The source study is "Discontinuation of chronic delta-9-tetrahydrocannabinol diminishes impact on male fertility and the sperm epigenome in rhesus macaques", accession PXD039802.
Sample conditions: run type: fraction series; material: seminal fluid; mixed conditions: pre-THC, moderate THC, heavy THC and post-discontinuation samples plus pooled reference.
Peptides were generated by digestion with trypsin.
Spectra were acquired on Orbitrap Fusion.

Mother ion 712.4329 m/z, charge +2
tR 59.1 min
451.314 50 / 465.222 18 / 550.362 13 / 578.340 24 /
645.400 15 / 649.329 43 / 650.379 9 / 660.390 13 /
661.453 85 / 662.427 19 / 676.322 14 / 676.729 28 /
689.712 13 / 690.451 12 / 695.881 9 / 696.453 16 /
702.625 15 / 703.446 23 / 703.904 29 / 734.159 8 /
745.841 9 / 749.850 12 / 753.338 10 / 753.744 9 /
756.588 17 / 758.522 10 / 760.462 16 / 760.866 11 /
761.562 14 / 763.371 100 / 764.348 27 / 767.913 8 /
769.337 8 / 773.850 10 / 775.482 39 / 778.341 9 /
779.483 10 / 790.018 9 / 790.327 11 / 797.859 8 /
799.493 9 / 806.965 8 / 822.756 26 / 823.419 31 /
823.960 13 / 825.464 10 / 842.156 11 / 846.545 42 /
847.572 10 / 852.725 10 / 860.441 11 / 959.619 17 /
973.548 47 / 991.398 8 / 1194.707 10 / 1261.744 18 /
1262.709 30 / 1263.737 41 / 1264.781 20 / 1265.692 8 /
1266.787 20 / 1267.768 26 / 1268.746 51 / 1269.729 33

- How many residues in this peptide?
  It contains 7 residues.

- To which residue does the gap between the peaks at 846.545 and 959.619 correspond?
  Between the peaks lies a gap of 113.074, matching leucine or isoleucine (L/I), for which the residue mass is 113.084.

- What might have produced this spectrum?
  {"(tmtpro)-C(cam)IANPIK(tmtpro)": "99%"}

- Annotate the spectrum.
  y3 = 661.45, y1 = 451.31, b6 = 973.55, y5 = 846.55, y4 = 775.48, precursor-NH3^2 = 703.90, b2 = 578.34, precursor-H2O^2 = 703.45, y6 = 959.62, b5 = 860.44

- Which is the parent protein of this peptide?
  Isoaspartyl peptidase/L-asparaginase (ASRGL1, F6SYY2), residues 97 to 103.

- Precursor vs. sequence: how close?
  That is an error of -0.1 ppm, since the calculated m/z is 712.4330.

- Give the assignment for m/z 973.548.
  The ion b6 gives the peak at m/z 973.548; it corresponds to the first 6 residues (CIANPI), charge 1+.